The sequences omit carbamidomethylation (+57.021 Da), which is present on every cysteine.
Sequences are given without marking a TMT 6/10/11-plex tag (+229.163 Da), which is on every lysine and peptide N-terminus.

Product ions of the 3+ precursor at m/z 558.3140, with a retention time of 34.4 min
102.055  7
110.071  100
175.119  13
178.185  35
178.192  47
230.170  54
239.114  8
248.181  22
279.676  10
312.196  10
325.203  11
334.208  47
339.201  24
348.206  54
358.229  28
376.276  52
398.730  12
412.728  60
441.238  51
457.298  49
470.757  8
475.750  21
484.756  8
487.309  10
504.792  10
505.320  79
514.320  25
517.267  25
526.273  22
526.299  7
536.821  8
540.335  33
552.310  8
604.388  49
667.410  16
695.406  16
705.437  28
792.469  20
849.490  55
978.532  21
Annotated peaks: 376.276 is y1 +K | 505.320 is y2 +E | 604.388 is y3 +V | 705.437 is y4 +T | 792.469 is y5 +S | 849.490 is y6 +G | 978.532 is y7 +E | 358.229 is b1 +Q | 457.298 is b2 +V | 695.406 is b4 +TH | 348.206 is b4++ | 412.728 is b5++ +E | 441.238 is b6++ +G | 484.756 is b7++ +S | 487.309 is y2-H2O | 540.335 is b3-H2O | 339.201 is b4-H2O++ | 475.750 is b7-H2O++ | 526.273 is b8-H2O++ | 667.410 is a4 | 552.310 is precursor-H2O+++ | 239.114 is int TH | 102.055 is E immonium | 110.071 is H immonium | 230.170 is intact tag
Candidates, best first: {"QVTHEGSTVEK": 0.99}
Formula: C66[13C]8H123N17[15N]2O24; Calculated monoisotopic mass: 1671.9197 Da; Share of listed intensity explained: 75%; Bonds covered: 9 of 10; Neutral mass: 1671.920 Da; Order not shown by the fragments: T3-H4

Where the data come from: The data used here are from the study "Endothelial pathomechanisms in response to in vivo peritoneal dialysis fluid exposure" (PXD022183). The sample analysed here came from Homo sapiens. The enzyme used for digestion was trypsin. Instrument: Q Exactive; fragmentation: HCD.